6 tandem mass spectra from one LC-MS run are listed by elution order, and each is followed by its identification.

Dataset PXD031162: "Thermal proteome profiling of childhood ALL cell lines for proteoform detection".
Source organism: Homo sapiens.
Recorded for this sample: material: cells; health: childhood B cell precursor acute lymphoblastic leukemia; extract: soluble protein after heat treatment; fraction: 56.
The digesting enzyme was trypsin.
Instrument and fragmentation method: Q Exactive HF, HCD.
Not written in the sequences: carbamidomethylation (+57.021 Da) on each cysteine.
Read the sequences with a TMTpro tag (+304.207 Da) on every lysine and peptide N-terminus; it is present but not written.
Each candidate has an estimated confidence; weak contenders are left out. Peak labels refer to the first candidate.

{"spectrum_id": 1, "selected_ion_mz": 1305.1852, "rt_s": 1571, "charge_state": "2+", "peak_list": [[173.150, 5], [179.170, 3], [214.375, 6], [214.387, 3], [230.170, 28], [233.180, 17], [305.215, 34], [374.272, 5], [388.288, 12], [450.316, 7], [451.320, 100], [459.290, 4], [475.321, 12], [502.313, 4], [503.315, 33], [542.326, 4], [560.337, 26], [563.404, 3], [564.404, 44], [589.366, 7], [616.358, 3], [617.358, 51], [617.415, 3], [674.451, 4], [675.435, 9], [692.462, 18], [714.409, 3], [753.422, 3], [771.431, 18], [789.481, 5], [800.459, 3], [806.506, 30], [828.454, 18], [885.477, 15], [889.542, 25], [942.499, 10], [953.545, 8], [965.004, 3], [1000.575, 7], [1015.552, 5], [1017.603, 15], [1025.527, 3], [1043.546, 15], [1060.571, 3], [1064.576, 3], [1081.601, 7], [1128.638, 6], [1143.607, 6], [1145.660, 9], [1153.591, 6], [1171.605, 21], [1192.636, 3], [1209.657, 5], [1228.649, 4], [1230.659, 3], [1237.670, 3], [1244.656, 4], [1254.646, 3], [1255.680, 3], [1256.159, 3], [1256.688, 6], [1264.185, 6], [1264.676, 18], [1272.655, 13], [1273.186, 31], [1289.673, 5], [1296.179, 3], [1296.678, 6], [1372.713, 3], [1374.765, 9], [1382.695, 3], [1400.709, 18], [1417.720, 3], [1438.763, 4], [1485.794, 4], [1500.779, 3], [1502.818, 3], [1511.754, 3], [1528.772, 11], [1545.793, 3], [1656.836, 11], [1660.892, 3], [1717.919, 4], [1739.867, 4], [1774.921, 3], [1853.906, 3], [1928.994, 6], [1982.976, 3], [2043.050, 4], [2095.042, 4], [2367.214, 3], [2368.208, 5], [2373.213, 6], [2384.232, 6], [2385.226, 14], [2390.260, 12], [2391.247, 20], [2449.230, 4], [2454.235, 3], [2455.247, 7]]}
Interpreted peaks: 305.215 -> cleaved tag; 374.272 -> a1; 451.320 -> y1; 475.321 -> a2; 503.315 -> b2; 542.326 -> b3-H2O; 560.337 -> b3; 564.404 -> y2; 589.366 -> a4; 617.358 -> b4; 674.451 -> y3-H2O; 675.435 -> y3-NH3; 692.462 -> y3; 714.409 -> b5; 753.422 -> b6-H2O; 771.431 -> b6; 789.481 -> y4-NH3; 800.459 -> a7; 806.506 -> y4; 828.454 -> b7; 885.477 -> b8; 889.542 -> y5-CH4SO; 942.499 -> b9; 953.545 -> y5; 1015.552 -> a10; 1017.603 -> y6-CH4SO; 1025.527 -> y17^2+; 1043.546 -> b10; 1064.576 -> y6-NH3; 1081.601 -> y6; 1143.607 -> a11; 1145.660 -> y7-CH4SO; 1153.591 -> b11-H2O; 1171.605 -> b11; 1192.636 -> y7-NH3; 1209.657 -> y7; 1244.656 -> a12; 1254.646 -> b12-H2O; 1272.655 -> b12; 1273.186 -> prec-CH4SO^2+; 1296.179 -> prec-H2O^2+; 1296.678 -> prec-NH3^2+; 1372.713 -> a13; 1374.765 -> y9-CH4SO; 1382.695 -> b13-H2O; 1400.709 -> b13; 1438.763 -> y9; 1500.779 -> a14; 1502.818 -> y10-CH4SO; 1511.754 -> b14-NH3; 1528.772 -> b14; 1656.836 -> b15; 1660.892 -> y12-CH4SO; 1717.919 -> y13-CH4SO; 1739.867 -> b16-CH4SO; 1853.906 -> b17-CH4SO; 2043.050 -> y18-CH4SO; 2095.042 -> b19-CH4SO
ID: PTGGPGGGGTQTQQQM(ox)NQLK 0.99
Elemental formula: C96[13C]14H183N29[15N]4O37S
Mass error: +1.3 ppm
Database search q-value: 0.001
Precursor neutral mass: 2608.356 Da

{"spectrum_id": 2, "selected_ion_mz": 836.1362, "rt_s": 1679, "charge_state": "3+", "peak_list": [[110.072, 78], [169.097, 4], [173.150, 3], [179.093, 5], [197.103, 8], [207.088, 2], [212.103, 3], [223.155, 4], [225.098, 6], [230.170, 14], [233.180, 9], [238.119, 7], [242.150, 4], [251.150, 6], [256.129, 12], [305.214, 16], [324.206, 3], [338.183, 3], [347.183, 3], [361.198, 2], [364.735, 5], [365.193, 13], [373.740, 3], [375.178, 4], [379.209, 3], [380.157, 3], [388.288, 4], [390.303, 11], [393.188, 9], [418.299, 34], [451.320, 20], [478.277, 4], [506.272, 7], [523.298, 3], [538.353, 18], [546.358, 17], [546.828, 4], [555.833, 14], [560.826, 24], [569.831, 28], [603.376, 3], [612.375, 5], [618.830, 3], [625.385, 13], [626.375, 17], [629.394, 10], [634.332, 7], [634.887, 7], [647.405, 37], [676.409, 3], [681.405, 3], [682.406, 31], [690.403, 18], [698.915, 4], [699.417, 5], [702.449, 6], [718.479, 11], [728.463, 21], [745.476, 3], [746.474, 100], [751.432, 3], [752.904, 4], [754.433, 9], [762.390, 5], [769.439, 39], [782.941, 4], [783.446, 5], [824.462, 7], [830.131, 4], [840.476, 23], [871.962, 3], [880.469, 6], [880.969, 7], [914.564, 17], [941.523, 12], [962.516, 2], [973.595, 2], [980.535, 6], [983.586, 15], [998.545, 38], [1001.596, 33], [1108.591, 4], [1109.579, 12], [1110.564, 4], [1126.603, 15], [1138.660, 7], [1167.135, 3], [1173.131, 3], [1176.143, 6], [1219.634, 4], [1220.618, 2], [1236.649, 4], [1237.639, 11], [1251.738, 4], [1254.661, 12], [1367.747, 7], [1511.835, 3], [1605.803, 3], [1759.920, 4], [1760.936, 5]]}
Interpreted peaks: 110.072 -> immonium H; 169.097 -> PA internal; 197.103 -> SH-CO internal; 207.088 -> SH-H2O internal; 223.155 -> HL-CO internal; 225.098 -> SH internal; 238.119 -> PAS-H2O internal; 242.150 -> LQ internal; 251.150 -> HL internal; 256.129 -> PAS internal; 305.214 -> cleaved tag; 338.183 -> SHL internal; 379.209 -> HLQ internal; 390.303 -> a1; 393.188 -> PASH internal; 418.299 -> b1; 451.320 -> y1; 506.272 -> PASHL internal; 538.353 -> y2; 546.358 -> b2; 560.826 -> b8-H2O^2+; 569.831 -> b8^2+; 618.830 -> y10-H2O^2+; 625.385 -> y3; 626.375 -> b9^2+; 629.394 -> b3-H2O; 634.332 -> PASHLQ internal; 647.405 -> b3; 682.406 -> y4; 690.403 -> b10^2+; 718.479 -> a4; 728.463 -> b4-H2O; 746.474 -> b4; 751.432 -> y5-H2O; 752.904 -> y12^2+; 754.433 -> b11^2+; 769.439 -> y5; 782.941 -> b12^2+; 783.446 -> b12^2+ isotope; 824.462 -> b13-H2O^2+; 830.131 -> prec-NH3^3+; 840.476 -> y6; 871.962 -> y15-NH3^2+; 880.469 -> y15^2+; 880.969 -> y15^2+ isotope; 914.564 -> b6; 941.523 -> y7; 973.595 -> a7; 983.586 -> b7-H2O; 998.545 -> y8; 1001.596 -> b7; 1108.591 -> y9-H2O; 1109.579 -> y9-NH3; 1126.603 -> y9; 1138.660 -> b8; 1236.649 -> y10-H2O; 1237.639 -> y10-NH3; 1251.738 -> b9; 1254.661 -> y10; 1367.747 -> y11; 1759.920 -> y15; 1760.936 -> y15 isotope
ID: IQTVPASHLQQGTASGSSK picked at isotope +1 0.99
Elemental formula: C95[13C]14H183N27[15N]4O35
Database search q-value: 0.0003
Precursor neutral mass: 2505.387 Da (M+1 peak)

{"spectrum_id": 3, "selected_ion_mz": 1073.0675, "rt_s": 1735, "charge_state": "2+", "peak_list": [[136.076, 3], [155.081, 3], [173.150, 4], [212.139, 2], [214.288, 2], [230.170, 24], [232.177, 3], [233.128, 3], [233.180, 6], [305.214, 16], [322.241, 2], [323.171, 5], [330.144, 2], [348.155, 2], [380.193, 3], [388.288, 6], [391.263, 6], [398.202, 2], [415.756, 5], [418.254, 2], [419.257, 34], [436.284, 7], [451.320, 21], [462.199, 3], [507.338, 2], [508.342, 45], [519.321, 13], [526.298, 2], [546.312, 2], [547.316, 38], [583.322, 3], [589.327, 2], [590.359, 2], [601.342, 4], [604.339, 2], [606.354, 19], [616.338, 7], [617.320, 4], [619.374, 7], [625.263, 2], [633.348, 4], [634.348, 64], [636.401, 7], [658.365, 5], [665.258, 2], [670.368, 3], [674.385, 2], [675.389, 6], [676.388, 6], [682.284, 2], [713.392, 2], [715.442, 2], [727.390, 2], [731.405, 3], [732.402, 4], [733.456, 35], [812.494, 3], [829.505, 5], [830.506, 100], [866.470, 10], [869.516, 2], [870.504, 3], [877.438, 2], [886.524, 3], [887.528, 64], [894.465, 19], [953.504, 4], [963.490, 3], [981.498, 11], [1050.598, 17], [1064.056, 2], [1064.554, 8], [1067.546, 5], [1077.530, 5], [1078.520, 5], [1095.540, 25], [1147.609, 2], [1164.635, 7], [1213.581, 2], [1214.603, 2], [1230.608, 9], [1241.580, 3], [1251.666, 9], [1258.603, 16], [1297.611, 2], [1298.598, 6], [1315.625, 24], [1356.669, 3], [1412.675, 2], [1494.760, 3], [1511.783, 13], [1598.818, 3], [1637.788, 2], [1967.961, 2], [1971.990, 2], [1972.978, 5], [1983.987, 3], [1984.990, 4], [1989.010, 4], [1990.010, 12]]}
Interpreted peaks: 136.076 -> immonium Y; 155.081 -> GP internal; 305.214 -> cleaved tag; 323.171 -> PPQ internal; 330.144 -> SPY-H2O internal; 348.155 -> SPY internal; 380.193 -> GPPQ internal; 391.263 -> a1; 419.257 -> b1; 451.320 -> y1; 462.199 -> PYSN internal; 508.342 -> y2; 519.321 -> a2; 547.316 -> b2; 606.354 -> a3; 616.338 -> b3-H2O; 617.320 -> b3-NH3; 619.374 -> y3-NH3; 625.263 -> PYSNY internal; 634.348 -> b3; 636.401 -> y3; 682.284 -> PYSNYG internal; 713.392 -> b4-H2O; 715.442 -> y4-H2O; 731.405 -> b4; 733.456 -> y4; 830.506 -> y5; 866.470 -> a5; 870.504 -> y6-NH3; 877.438 -> b5-NH3; 887.528 -> y6; 894.465 -> b5; 953.504 -> a6; 963.490 -> b6-H2O; 981.498 -> b6; 1050.598 -> y7; 1064.056 -> prec-H2O^2+; 1064.554 -> prec-NH3^2+; 1067.546 -> a7; 1077.530 -> b7-H2O; 1078.520 -> b7-NH3; 1095.540 -> b7; 1147.609 -> y8-NH3; 1164.635 -> y8; 1230.608 -> a8; 1241.580 -> b8-NH3; 1251.666 -> y9; 1258.603 -> b8; 1297.611 -> b9-H2O; 1298.598 -> b9-NH3; 1315.625 -> b9; 1412.675 -> b10; 1494.760 -> y11-NH3; 1511.783 -> y11; 1598.818 -> y12; 1637.788 -> b12
ID: NQSPYSNYGPPQGK 0.99
Elemental formula: C83[13C]14H147N21[15N]4O29
Mass error: +2.6 ppm
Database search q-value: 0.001
Precursor neutral mass: 2144.120 Da

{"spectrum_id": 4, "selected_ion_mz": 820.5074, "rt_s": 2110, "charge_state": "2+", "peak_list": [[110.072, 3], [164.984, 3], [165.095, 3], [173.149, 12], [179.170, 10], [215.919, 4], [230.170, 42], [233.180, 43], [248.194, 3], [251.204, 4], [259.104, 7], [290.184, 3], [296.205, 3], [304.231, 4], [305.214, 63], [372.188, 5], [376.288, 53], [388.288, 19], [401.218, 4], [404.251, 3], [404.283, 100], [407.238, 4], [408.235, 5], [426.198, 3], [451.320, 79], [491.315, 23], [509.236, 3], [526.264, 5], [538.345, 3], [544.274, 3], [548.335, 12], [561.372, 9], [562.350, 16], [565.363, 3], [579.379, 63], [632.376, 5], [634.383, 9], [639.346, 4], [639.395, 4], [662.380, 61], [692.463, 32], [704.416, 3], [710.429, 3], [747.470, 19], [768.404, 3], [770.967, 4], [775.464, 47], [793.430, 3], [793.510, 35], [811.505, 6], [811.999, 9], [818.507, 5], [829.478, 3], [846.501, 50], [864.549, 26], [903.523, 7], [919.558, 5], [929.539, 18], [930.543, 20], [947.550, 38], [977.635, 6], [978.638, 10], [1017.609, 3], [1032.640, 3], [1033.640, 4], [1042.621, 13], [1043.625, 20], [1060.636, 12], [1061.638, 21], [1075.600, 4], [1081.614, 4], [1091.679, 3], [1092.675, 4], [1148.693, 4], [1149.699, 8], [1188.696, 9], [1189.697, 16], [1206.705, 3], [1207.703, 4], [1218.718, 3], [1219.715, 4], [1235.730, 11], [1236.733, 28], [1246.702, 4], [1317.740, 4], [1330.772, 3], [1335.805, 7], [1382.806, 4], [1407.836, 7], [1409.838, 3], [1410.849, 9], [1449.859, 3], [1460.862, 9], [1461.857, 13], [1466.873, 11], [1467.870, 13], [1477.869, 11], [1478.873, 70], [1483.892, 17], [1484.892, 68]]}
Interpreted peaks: 259.104 -> SGN internal; 305.214 -> cleaved tag; 372.188 -> SGNL internal; 376.288 -> a1; 404.283 -> b1; 451.320 -> y1; 491.315 -> b2; 548.335 -> b3; 561.372 -> y2-H2O; 562.350 -> y2-NH3; 579.379 -> y2; 634.383 -> a4; 662.380 -> b4; 692.463 -> y3; 747.470 -> a5; 775.464 -> b5; 793.510 -> y4; 818.507 -> a6; 829.478 -> b6-NH3; 846.501 -> b6; 864.549 -> y5; 919.558 -> a7; 929.539 -> b7-H2O; 930.543 -> b7-H2O isotope; 947.550 -> b7; 977.635 -> y6; 978.638 -> y6 isotope; 1032.640 -> a8; 1033.640 -> a8 isotope; 1042.621 -> b8-H2O; 1043.625 -> b8-H2O isotope; 1060.636 -> b8; 1061.638 -> b8 isotope; 1091.679 -> y7; 1092.675 -> y7 isotope; 1148.693 -> y8; 1149.699 -> y8 isotope; 1188.696 -> b9; 1189.697 -> b9 isotope; 1235.730 -> y9; 1236.733 -> y9 isotope
ID: VSGNLATIQK picked at isotope +1 0.99
Elemental formula: C60[13C]14H129N15[15N]4O21
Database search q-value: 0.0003
Precursor neutral mass: 1639.000 Da (M+1 peak)

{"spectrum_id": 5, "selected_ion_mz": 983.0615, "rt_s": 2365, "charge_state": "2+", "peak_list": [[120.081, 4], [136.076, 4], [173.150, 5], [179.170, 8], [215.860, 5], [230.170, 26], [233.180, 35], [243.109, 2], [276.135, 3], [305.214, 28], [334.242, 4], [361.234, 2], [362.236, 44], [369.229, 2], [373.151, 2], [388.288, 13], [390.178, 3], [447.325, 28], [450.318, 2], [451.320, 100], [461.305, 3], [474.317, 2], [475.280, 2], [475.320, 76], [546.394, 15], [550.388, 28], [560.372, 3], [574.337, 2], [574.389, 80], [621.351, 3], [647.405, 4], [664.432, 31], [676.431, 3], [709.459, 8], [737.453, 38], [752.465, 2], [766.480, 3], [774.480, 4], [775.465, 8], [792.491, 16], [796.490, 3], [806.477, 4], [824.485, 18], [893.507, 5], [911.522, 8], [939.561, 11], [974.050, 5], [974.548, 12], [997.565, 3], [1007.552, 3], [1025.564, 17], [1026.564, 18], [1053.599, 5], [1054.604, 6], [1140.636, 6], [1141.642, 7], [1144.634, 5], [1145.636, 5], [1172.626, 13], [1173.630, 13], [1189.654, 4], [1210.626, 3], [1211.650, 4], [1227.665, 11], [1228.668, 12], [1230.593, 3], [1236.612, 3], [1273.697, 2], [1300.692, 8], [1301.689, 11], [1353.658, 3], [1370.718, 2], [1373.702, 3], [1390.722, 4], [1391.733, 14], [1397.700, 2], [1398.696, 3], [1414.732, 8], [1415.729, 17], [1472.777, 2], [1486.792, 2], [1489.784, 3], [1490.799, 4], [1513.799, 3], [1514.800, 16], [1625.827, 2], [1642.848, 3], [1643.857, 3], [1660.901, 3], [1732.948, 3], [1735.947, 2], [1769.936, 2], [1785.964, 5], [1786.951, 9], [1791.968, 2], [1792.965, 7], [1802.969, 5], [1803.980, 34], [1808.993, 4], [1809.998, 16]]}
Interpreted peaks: 120.081 -> immonium F; 136.076 -> immonium Y; 243.109 -> QN internal; 276.135 -> FQ internal; 305.214 -> cleaved tag; 334.242 -> a1; 362.236 -> b1; 390.178 -> NFQ internal; 447.325 -> a2; 451.320 -> y1; 475.320 -> b2; 546.394 -> a3; 550.388 -> y2; 574.389 -> b3; 647.405 -> y3-NH3; 664.432 -> y3; 709.459 -> a4; 737.453 -> b4; 774.480 -> y4-H2O; 775.465 -> y4-NH3; 792.491 -> y4; 796.490 -> a5; 806.477 -> b5-H2O; 824.485 -> b5; 893.507 -> b6-H2O; 911.522 -> b6; 939.561 -> y5; 974.050 -> prec-NH3^2+; 974.548 -> prec-NH3^2+ isotope; 997.565 -> a7; 1007.552 -> b7-H2O; 1025.564 -> b7; 1026.564 -> b7 isotope; 1053.599 -> y6; 1054.604 -> y6 isotope; 1140.636 -> y7; 1141.642 -> y7 isotope; 1144.634 -> a8; 1145.636 -> a8 isotope; 1172.626 -> b8; 1173.630 -> b8 isotope; 1227.665 -> y8; 1228.668 -> y8 isotope; 1300.692 -> b9; 1301.689 -> b9 isotope; 1373.702 -> y9-NH3; 1390.722 -> y9; 1391.733 -> y9 isotope; 1397.700 -> b10-NH3; 1398.696 -> b10-NH3 isotope; 1414.732 -> b10; 1415.729 -> b10 isotope; 1472.777 -> y10-NH3; 1489.784 -> y10; 1490.799 -> y10 isotope; 1513.799 -> b11; 1514.800 -> b11 isotope
ID: GLVYSSNFQNVK picked at isotope +1 0.99
Elemental formula: C77[13C]14H144N18[15N]4O25
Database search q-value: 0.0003
Precursor neutral mass: 1964.108 Da (M+1 peak)

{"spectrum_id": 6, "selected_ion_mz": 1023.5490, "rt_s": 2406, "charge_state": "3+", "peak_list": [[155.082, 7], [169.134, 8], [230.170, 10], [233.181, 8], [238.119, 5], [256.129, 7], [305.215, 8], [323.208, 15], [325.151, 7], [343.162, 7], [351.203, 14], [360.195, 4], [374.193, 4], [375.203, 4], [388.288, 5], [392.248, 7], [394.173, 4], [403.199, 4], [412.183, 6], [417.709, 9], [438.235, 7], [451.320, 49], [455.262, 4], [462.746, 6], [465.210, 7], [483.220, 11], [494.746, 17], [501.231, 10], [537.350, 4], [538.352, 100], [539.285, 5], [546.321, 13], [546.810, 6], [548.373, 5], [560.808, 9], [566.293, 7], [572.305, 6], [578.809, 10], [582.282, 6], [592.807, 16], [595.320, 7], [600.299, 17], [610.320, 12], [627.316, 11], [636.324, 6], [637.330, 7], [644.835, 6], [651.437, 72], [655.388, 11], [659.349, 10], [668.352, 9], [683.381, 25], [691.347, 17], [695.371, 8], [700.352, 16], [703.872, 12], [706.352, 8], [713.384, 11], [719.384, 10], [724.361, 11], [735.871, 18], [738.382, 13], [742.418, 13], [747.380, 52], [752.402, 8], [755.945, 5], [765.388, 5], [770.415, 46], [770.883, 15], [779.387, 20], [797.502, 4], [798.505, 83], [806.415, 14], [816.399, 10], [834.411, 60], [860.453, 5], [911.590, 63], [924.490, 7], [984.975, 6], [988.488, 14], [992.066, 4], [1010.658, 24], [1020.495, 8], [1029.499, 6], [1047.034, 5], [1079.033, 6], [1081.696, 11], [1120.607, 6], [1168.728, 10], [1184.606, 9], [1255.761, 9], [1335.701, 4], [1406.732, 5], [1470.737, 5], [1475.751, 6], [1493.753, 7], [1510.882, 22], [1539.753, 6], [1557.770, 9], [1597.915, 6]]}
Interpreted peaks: 155.082 -> PG internal; 238.119 -> ASP-H2O internal; 256.129 -> ASP internal; 305.215 -> cleaved tag; 343.162 -> SPGT internal; 351.203 -> PGPV internal; 374.193 -> b4^2+; 392.248 -> b1; 417.709 -> b5^2+; 438.235 -> PGPVS internal; 451.320 -> y1; 494.746 -> b7^2+; 501.231 -> PGTSSA internal; 538.352 -> y2; 539.285 -> b2; 546.321 -> b3-CH4SO; 566.293 -> PGPVSQ internal; 592.807 -> b9^2+; 610.320 -> b3; 627.316 -> b10-H2O^2+; 636.324 -> b10^2+; 651.437 -> y3; 683.381 -> b4-CH4SO; 691.347 -> b11-H2O^2+; 700.352 -> b11^2+; 719.384 -> a4; 735.871 -> b12^2+; 747.380 -> b4; 755.945 -> y12^2+; 770.415 -> b5-CH4SO; 779.387 -> b13^2+; 798.505 -> y4; 806.415 -> a5; 816.399 -> b5-H2O; 834.411 -> b5; 911.590 -> y5; 924.490 -> b7-CH4SO; 984.975 -> b18-H2O^2+; 988.488 -> b7; 992.066 -> y17^2+; 1010.658 -> y6; 1020.495 -> b19-H2O^2+; 1029.499 -> b19^2+; 1079.033 -> b20^2+; 1081.696 -> y7; 1120.607 -> b9-CH4SO; 1168.728 -> y8; 1184.606 -> b9; 1255.761 -> y9; 1335.701 -> b11-CH4SO; 1406.732 -> b12-CH4SO; 1470.737 -> b12; 1510.882 -> y12; 1539.753 -> b13-H2O; 1557.770 -> b13; 1597.915 -> y13
ID: SM(ox)AHSPGPVSQASPGTSSAVLFLSK picked at isotope +1 0.99
Elemental formula: C122[13C]14H221N31[15N]4O42S
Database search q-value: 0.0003
Precursor neutral mass: 3067.625 Da (M+1 peak)